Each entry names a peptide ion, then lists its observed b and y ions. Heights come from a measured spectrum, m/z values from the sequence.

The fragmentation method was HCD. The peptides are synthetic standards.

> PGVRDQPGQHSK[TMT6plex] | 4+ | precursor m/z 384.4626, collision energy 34
155.081	8	b2
205.629	2	b4++
263.143	11	b5++
294.838	3	y6+++
300.687	30	y3++
327.172	8	b6++
358.181	1	b10+++
376.276	39	y1
387.192	3	b11+++
393.227	6	y5++
404.209	6	b8++
441.753	15	y6++
460.923	5	y10+++
463.308	100	y2
479.930	47	y11+++
525.278	8	b5
600.367	19	y3
641.347	3	y9++
653.337	16	b6
785.447	2	y5
807.411	10	b8
935.469	1	b9

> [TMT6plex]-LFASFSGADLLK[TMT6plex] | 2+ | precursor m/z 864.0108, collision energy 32
343.254	96	b1
376.276	91	y1
489.360	33	y2
490.323	68	b2
561.360	60	b3
602.444	100	y3
648.392	43	b4
717.471	22	y4
788.508	10	y5
795.460	29	b5
845.529	34	y6
882.492	23	b6
932.561	45	y7
939.514	11	b7
1010.551	15	b8
1079.630	24	y8
1125.578	66	b9
1166.662	39	y9
1237.699	32	y10
1238.662	31	b10
1351.746	21	b11
1384.767	45	y11

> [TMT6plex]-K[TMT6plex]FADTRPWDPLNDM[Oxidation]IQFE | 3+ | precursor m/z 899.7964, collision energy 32
148.060	17	y1
294.218	2	b1++
295.129	32	y2
403.270	2	b3++
423.187	6	y3
460.784	26	b4++
587.428	6	b1
589.358	8	b6++
730.924	3	b8++
788.438	100	b9++
836.964	3	b10++
893.506	10	b11++
920.561	35	b4
950.528	9	b12++
1008.041	39	b13++
1081.559	27	b14++
1138.101	9	b15++
1177.709	1	b6
1202.130	7	b16++
1575.868	3	b9

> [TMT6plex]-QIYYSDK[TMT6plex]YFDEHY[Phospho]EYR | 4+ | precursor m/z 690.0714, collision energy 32
120.081	9	imm(F)
175.119	16	y1
338.182	26	y2
358.229	11	b1
424.160	37	y5++
467.225	6	y3
471.313	27	b2
488.682	28	y6++
546.195	9	y7++
586.929	14	y10+++
619.729	5	y8++
625.271	4	y11+++
634.376	28	b3
654.282	5	y12+++
678.882	34	b7++
683.344	14	b12+++
710.255	38	y4
760.414	22	b8++
764.354	7	b13+++
797.440	5	b4
807.368	11	b14+++
833.948	10	b9++
847.313	8	y5
861.722	8	b15+++
891.461	100	b10++
955.982	33	b11++
980.919	5	y12++
999.498	12	b6
1062.451	7	y13++
1091.383	11	y7

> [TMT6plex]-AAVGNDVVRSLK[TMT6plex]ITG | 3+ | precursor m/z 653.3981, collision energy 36
177.087	3	y2
290.171	1	y3
301.207	19	b1
372.244	16	b2
471.313	19	b3
502.327	3	y7++
528.334	6	b4
551.861	3	y8++
556.325	13	b9++
599.841	3	b10++
601.395	100	y9++
642.377	8	b5
656.383	1	b11++
658.909	3	y10++
715.930	2	y11++
744.441	11	y12++
757.404	68	b6
760.513	6	y5
793.975	9	y13++
829.494	20	y14++
847.545	16	y6
856.473	15	b7
955.541	5	b8
1003.646	2	y7

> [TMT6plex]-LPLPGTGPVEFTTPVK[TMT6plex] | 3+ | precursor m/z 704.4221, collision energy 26
286.702	18	y3++
337.226	6	y4++
343.254	7	b1
376.276	10	y1
475.344	4	y2
553.391	41	b3
572.397	100	y3
623.866	2	y9++
652.377	1	y10++
673.445	26	y4
707.465	4	b5
774.492	20	y5
779.938	2	y13++
808.513	12	b6
865.534	22	b7
921.561	12	y6
1050.603	6	y7
1061.656	12	b9
1190.698	13	b10
1337.767	5	b11
1438.814	2	b12
1539.862	3	b13

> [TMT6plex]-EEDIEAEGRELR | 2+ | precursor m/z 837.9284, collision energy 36
175.119	49	y1
288.203	41	y2
359.213	25	b1
417.246	12	y3
488.255	15	b2
536.791	9	y9++
594.304	6	y10++
603.282	100	b3
629.809	10	b9++
630.368	23	y5
658.826	12	y11++
716.366	9	b4
750.873	12	b11++
845.409	33	b5
916.446	23	b6
959.490	6	y8
1045.489	23	b7
1072.575	24	y9
1258.611	8	b9

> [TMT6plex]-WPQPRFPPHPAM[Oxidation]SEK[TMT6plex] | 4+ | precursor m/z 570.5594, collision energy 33
370.197	4	y4++
376.276	18	y1
405.715	3	y5++
416.250	9	b1
447.761	3	b5++
454.241	55	y6++
458.254	14	b9+++
490.605	4	b10+++
505.318	9	y2
514.284	14	b11+++
521.295	28	b6++
563.296	7	b12+++
569.822	7	b7++
592.350	24	y3
618.348	11	b8++
619.824	3	y9++
621.996	3	y14+++
641.361	3	b3
686.877	100	b9++
693.358	1	y10++
739.386	12	y4
810.423	5	y5
907.476	1	y6
932.490	1	y14++

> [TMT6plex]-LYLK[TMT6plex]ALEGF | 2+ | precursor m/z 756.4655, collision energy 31
166.086	1	y1
223.108	1	y2
343.254	21	b1
352.150	1	y3
488.833	18	b4++
506.318	14	b2
524.352	26	b5++
580.894	47	b6++
619.402	10	b3
645.415	100	b7++
673.926	26	b8++
893.529	14	y6
976.660	4	b4
1006.613	13	y7
1047.697	2	b5
1160.781	2	b6
1169.677	27	y8

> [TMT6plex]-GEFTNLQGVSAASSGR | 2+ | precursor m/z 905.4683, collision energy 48
175.119	42	y1
232.140	12	y2
287.192	46	b1
319.172	13	y3
406.204	9	y4
416.234	100	b2
477.242	12	y5
548.279	8	y6
563.303	42	b3
635.311	12	y7
664.350	35	b4
734.379	13	y8
778.393	79	b5
791.401	10	y9
1019.536	6	b7
1076.557	5	b8